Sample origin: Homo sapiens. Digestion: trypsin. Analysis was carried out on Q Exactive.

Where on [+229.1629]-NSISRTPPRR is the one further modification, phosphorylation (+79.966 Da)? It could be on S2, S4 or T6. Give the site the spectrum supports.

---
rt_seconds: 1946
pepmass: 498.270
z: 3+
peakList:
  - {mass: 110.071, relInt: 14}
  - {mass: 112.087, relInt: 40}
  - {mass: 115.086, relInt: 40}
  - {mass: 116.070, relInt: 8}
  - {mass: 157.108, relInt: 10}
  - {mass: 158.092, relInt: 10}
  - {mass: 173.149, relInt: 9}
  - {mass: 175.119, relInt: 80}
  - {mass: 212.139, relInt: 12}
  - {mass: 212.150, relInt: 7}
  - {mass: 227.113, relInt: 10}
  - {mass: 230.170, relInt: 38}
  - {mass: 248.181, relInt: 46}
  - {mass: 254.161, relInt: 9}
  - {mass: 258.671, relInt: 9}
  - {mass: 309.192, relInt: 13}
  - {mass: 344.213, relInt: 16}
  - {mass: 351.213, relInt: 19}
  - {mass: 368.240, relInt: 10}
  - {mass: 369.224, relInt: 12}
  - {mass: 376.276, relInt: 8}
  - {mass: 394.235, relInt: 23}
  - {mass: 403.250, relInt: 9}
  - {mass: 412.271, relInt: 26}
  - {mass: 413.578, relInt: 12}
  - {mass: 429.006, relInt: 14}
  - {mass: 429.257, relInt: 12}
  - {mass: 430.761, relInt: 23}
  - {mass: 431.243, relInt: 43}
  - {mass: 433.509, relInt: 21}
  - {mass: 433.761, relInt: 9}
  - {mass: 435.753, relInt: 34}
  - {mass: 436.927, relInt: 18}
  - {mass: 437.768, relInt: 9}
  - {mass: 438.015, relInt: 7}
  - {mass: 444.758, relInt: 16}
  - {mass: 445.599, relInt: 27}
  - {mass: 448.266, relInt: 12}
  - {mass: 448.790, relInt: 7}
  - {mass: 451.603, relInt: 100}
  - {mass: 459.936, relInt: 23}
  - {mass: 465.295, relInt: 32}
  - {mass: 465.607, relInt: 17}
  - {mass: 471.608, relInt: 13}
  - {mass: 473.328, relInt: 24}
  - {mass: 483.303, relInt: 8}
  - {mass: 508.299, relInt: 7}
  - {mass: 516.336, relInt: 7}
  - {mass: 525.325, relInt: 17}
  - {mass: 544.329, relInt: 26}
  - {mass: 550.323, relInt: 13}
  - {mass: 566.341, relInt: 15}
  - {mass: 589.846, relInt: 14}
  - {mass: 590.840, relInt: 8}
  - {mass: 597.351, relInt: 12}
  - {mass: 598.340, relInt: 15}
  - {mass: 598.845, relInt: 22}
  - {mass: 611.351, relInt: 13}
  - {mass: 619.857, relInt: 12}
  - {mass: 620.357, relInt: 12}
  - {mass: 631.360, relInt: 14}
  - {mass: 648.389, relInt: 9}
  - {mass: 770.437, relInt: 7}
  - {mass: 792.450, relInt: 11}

site: T6 | peptide: [+229.1629]-NSISRT[+79.9663]PPRR. There is a fit between b5 2+ at 394.235 and b4 at 631.360 and T6, and none between b5 2+ at 394.235 and b4 at 631.360 and S4. Placement on T6 fits b5 2+ at 394.235, b2 at 431.243 and b3 at 544.329; placement on S2 does not.

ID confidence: 0.99
Ions assigned:
y1 175.12
b2 431.24
imm(R-NH3) 112.09
cleaved tag 230.17
b6-H3PO4 2+ 435.75
b3 544.33
b5 2+ 394.24
int PPR 351.21
prec-H3PO4 3+ 465.61
y4 525.33
b1 344.21
b4 631.36
y1-NH3 158.09
y1-H2O 157.11
a2 403.25
y4-NH3 508.30
b5-NH3 770.44
a3 516.34